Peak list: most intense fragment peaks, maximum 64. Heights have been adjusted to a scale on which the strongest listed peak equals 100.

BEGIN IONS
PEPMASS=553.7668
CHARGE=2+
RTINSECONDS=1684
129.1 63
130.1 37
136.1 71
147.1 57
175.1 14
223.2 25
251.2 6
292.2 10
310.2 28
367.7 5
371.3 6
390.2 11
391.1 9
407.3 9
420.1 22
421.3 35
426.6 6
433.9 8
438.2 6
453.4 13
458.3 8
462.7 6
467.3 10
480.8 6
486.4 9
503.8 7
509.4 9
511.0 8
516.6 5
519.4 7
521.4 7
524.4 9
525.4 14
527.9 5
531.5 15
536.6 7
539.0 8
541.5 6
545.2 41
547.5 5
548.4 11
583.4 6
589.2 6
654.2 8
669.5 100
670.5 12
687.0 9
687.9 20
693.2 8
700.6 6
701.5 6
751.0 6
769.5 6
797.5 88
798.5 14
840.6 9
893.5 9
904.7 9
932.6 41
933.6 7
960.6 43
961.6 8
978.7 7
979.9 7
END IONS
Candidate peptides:
* SYRFDQYK (confidence 0.99)
Mods: none | Theoretical neutral mass: 1105.5193 Da | Bonds covered: 5 of 7 | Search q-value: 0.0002 | Observed mass: 1105.519 Da
Peaks accounted for: 147.1: y(1) | 310.2: y(2) | 438.2: y(3) | 700.6: y(5) | 251.2: b(2) | 407.3: b(3) | 669.5: b(5) | 797.5: b(6) | 960.6: b(7) | 129.1: y(1)-H2O | 292.2: y(2)-H2O | 390.2: b(3)-NH3 | 223.2: a(2) | 769.5: a(6) | 545.2: prec-H2O²⁺ | 136.1: imm(Y) | 670.5: b(5) isotope | 798.5: b(6) isotope | 961.6: b(7) isotope

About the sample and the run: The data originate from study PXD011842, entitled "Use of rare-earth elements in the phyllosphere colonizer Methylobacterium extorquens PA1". Origin (species): Methylorubrum extorquens PA1. Experimental condition: strain: PA1; material: bacterial cells. The digest was prepared with trypsin. Spectra from Orbitrap Fusion, fragmentation method HCD. Fragment m/z values are accurate only to about 0.5.